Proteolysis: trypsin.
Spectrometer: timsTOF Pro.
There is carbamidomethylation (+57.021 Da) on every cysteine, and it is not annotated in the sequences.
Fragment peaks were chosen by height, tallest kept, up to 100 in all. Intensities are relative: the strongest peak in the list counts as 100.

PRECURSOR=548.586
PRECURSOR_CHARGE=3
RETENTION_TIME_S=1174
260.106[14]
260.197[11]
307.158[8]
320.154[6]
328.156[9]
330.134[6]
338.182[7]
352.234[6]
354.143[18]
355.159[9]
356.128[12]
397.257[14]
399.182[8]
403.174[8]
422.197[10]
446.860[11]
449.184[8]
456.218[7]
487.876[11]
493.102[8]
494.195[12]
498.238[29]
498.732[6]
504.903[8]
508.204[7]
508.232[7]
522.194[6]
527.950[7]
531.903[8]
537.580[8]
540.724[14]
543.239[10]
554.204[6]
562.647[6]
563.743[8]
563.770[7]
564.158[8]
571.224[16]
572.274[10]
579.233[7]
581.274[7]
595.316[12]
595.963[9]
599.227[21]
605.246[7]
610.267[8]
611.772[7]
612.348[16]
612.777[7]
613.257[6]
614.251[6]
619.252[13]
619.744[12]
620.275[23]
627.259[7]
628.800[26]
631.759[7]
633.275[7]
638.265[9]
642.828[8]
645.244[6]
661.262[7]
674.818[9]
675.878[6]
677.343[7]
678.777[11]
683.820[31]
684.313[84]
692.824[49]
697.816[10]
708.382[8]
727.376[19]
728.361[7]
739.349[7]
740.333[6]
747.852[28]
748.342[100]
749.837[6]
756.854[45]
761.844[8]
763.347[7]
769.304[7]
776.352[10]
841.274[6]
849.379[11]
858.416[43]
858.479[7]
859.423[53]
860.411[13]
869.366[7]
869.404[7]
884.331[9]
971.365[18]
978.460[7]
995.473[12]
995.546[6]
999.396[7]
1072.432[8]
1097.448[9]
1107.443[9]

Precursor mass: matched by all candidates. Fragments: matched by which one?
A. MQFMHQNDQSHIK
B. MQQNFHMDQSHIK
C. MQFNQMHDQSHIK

Answer B: MQQNFHMDQSHIK. Matches among the b and y ions: 7 for A, 11 for B and 9 for C.

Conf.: almost certain, 99%
Ions assigned:
b2: 260.106
y2: 260.197
int. SHI: 338.182
y3: 397.257
y8++: 498.238
y12+++: 504.903
y5-NH3: 595.316
y5: 612.348
y10-NH3++: 620.275
y10++: 628.800
y11-H2O++: 683.820
y11-NH3++: 684.313
y11++: 692.824
y6: 727.376
y12-H2O++: 747.852
y12-NH3++: 748.342
y12++: 756.854
b6-NH3: 769.304
y7: 858.416
y8: 995.473